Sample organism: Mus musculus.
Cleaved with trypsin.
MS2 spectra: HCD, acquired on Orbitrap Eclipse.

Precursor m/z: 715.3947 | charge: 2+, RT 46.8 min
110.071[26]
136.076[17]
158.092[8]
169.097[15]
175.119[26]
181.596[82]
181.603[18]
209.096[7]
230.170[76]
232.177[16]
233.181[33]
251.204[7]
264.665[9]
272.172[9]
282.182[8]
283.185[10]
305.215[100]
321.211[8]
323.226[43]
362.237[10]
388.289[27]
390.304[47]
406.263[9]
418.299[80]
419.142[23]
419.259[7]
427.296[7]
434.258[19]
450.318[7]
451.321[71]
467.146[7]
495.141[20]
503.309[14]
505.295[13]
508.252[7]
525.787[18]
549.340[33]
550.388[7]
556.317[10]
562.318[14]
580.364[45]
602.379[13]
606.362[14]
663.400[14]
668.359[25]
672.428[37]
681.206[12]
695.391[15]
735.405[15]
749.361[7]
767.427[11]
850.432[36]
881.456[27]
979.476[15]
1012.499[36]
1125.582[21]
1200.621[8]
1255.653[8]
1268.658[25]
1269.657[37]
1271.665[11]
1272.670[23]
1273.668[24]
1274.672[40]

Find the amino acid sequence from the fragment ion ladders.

The precursor is at m/z 715.3947, its charge is 2+, and its neutral mass is 1428.775 Da.

y series, C-terminal residue first, counted from water plus a proton (19.018):
y1 451.321: +432.303 = K(+304.21)
y2 580.364: +129.043 = E
y3 695.391: +115.027 = D
y(n) 881.456: +186.065 = a gap that may be W, or A + D, or E + G (this step gives no order)
y(n) 1012.499: +131.043 = M
Mass difference, last y ion to MH+: 417.28 = L/I with the terminal +304.21

b ladder (N-terminus first), start = proton (1.007):
b1 418.299: +417.292 = L/I with the terminal +304.21
b2 549.340: +131.041 = M
b3 606.362: +57.022 = G
b4 735.405: +129.043 = E
b5 850.432: +115.027 = D
b6 979.476: +129.044 = E
MH+ - H2O - last b ion: 432.30 = K(+304.21)

Match = (+304.21)-LMGEDEK(+304.21), mass (calc.) = 1428.778 Da. Note that the steps do not separate L from I.

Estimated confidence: 0.99
Labelled peaks: 305.215 -> intact tag, 390.304 -> a1, 418.299 -> b1, 451.321 -> y1, 549.340 -> b2, 580.364 -> y2, 606.362 -> b3, 695.391 -> y3, 735.405 -> b4, 850.432 -> b5, 881.456 -> y5, 979.476 -> b6, 1012.499 -> y6